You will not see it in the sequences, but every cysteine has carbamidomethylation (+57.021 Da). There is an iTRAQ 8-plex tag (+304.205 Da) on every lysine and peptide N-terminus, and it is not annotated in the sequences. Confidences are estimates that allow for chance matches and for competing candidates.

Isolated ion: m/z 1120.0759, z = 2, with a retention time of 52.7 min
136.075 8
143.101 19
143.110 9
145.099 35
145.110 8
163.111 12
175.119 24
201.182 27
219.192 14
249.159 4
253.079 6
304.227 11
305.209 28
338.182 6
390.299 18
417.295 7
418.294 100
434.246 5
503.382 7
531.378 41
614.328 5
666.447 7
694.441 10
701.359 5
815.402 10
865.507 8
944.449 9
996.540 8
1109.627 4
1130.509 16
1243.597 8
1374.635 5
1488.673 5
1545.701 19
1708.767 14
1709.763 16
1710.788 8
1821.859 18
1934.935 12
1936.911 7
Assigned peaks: 175.12 = y_1 +R, 338.18 = y_2 +Y, 614.33 = y_4 +YL, 701.36 = y_5 +S, 815.40 = y_6 +N, 944.45 = y_7 +E, 1130.51 = y_9 +GE, 1243.60 = y_10 +I, 1374.64 = y_11 +M, 1488.67 = y_12 +N, 1545.70 = y_13 +G, 1708.77 = y_14 +Y, 1821.86 = y_15 +L, 418.29 = b_1 +I, 531.38 = b_2 +L, 694.44 = b_3 +Y, 865.51 = b_5 +GN, 996.54 = b_6 +M, 1109.63 = b_7 +I, 390.30 = a_1, 503.38 = a_2, 666.45 = a_3, 136.08 = immonium Y, 1709.76 = y_14 iso1
Best candidate: ILYGNMIGEENSYLYR
ID confidence: confident, 99%
Formula: C94[13C]7H155N24[15N]O30S | Monoisotopic mass: 2238.1298 Da | Error: +3.3 ppm | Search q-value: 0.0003 | Species: Penaeus vannamei | Neutral mass: 2238.137 Da

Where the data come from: Organism of origin: Penaeus vannamei. Peptides were produced with trypsin as the protease. Mass spectrometer: Q Exactive HF.